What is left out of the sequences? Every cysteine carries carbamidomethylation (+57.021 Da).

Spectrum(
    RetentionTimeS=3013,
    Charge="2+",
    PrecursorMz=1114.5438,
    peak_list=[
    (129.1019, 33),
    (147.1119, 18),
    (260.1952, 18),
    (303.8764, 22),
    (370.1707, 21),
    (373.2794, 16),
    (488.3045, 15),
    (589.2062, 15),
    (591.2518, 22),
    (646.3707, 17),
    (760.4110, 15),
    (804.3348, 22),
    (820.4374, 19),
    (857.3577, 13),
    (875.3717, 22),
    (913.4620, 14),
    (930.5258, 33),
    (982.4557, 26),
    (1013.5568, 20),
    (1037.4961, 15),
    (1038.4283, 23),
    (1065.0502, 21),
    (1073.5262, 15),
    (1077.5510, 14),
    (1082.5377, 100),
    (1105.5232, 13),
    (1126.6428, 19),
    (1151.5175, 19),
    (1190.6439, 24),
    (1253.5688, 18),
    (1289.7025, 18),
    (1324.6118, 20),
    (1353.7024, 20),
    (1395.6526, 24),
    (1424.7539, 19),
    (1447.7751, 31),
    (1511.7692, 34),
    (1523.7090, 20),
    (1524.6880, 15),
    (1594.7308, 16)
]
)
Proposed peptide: GTEDADKSAYLM(ox)GLNSADLLK, very high, 99%
Calculated monoisotopic mass: 2227.0678 Da | Precursor mass error: +2.3 ppm | Matched intensity: 71% | Taxon: Homo sapiens | Specificity: one end was not made by the enzyme | Stretches of unproven order: G1-D4, A5-D6, G13-L14, S16-A17
Assignments: 1082.5377 [parent-CH4SO^2+] | 1511.7692 [y(14)] | 129.1019 [y(1)-H2O] | 930.5258 [y(9)] | 1447.7751 [y(14)-CH4SO] | 1190.6439 [y(11)] | 1038.4283 [b(10)] | 875.3717 [b(9)] | 804.3348 [b(8)] | 1013.5568 [y(10)-CH4SO] | 1353.7024 [y(12)] | 1424.7539 [y(13)] | 1151.5175 [b(11)] | 820.4374 [y(15)^2+] | 1126.6428 [y(11)-CH4SO] | 260.1952 [y(2)] | 147.1119 [y(1)] | 1289.7025 [y(12)-CH4SO] | 646.3707 [y(6)] | 373.2794 [y(3)] | 589.2062 [b(6)] | 488.3045 [y(4)] | 760.4110 [y(7)] | 913.4620 [y(17)^2+] | 1077.5510 [y(10)] | 857.3577 [b(9)-H2O] | 1105.5232 [parent-H2O^2+]

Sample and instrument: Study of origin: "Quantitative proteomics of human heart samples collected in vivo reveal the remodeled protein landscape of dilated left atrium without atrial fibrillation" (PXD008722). The biological source of the sample is Homo sapiens. Sample details: material: right atrium biopsy; clinical group: mitral valve regurgitation; fraction: 3. Digest: trypsin. Data were collected with HCD fragmentation on Q Exactive.